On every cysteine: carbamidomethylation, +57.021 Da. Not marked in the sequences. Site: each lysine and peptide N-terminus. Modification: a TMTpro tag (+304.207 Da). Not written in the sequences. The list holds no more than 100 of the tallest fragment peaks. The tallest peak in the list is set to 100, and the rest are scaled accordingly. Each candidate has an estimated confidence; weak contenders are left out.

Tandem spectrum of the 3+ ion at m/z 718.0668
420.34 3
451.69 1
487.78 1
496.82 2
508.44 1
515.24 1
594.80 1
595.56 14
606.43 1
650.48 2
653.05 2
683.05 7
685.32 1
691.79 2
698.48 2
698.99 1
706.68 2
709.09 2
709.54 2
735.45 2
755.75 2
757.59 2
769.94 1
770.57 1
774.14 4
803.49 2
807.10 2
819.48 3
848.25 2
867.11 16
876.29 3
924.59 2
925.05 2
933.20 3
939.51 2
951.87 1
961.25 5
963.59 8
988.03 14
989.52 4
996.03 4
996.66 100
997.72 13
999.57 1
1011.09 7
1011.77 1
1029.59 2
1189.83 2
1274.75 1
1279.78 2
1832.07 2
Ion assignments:
ion	m/z
y7	1189.83
y7 2+	595.56
y10 2+ +EID	774.14
b1 +D	420.34
b6	963.59
b7 2+ +K	698.48
b9 2+ +NQ	819.48
b10 2+ +I	876.29
b11 2+ +N	933.20
b12 2+ +I	989.52
y12 2+ or b10-H2O 2+	867.11
Peptide matches:
* DGEEIDKNQINIR (prob. 99%)
Mods: only the fixed ones
Elemental formula: C79[13C]14H156N22[15N]4O31
Precursor mass error: +0.2 ppm
Intensity explained: 23%
Bond coverage: 8 of 12
From protein: Myosin-binding protein C, slow-type (Mybpc1, A0A571BEN1)
Observed mass: 2151.179 Da
Order taken from the database: G2-E3, E4-D6, N8-Q9

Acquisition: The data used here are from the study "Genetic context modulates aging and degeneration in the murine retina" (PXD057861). The sample is from Mus musculus. Conditions of this sample: material: retina; mixed conditions: nine mouse strains at 4, 12 and 18 months, both sexes, plus pooled carrier channel. Protease used: trypsin. Data were collected with CID fragmentation on Orbitrap Eclipse. Expect fragment mass errors of up to 0.5 m/z.